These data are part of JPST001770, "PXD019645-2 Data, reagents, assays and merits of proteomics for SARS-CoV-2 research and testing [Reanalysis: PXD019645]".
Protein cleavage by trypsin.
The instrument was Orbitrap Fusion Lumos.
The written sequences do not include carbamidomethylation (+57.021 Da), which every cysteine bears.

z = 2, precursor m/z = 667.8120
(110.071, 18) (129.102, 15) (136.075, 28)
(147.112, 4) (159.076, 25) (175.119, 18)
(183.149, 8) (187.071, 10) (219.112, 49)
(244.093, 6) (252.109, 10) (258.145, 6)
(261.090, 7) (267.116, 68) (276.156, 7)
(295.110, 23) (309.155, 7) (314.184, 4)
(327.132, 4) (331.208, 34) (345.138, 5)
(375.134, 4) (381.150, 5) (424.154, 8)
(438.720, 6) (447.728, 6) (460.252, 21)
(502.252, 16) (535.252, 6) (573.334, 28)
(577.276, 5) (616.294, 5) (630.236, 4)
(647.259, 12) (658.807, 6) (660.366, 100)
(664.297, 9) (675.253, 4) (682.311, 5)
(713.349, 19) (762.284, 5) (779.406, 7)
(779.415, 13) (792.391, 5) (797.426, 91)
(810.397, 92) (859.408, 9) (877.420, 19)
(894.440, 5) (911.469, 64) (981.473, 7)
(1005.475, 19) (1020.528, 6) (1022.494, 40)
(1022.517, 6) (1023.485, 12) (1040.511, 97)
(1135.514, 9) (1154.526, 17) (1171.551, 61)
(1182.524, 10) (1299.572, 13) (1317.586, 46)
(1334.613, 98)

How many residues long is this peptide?
The peptide has 11 residues.

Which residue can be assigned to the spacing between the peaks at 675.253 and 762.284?
It works out to 87.031, which fits serine (S) (residue mass 87.032).

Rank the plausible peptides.
YMENHSIEGVR (0.99)

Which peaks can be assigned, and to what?
y1+ (175.119), y3+ (331.208), y4+ (460.252), y5+ (573.334), y6+ (660.366), y7+ (797.426), y8+ (911.469), y9+ (1040.511), y10+ (1171.551), b2+ (295.110), b3+ (424.154), b5+ (675.253), b6+ (762.284), y3-NH3+ (314.184), y7-H2O+ (779.415), y8-NH3+ (894.440), y8-NH3++ (447.728), y9-H2O+ (1022.494), y9-NH3+ (1023.485), y10-NH3+ (1154.526), y10-H2O++ (577.276), a2+ (267.116), a5+ (647.259), precursor-H2O++ (658.807), precursor+ (1334.613), int EG-CO (159.076), int EG (187.071), int EN (244.093), int NH (252.109), int ME (261.090), int MEN (375.134), int ENH (381.150), H immonium (110.071), Y immonium (136.075)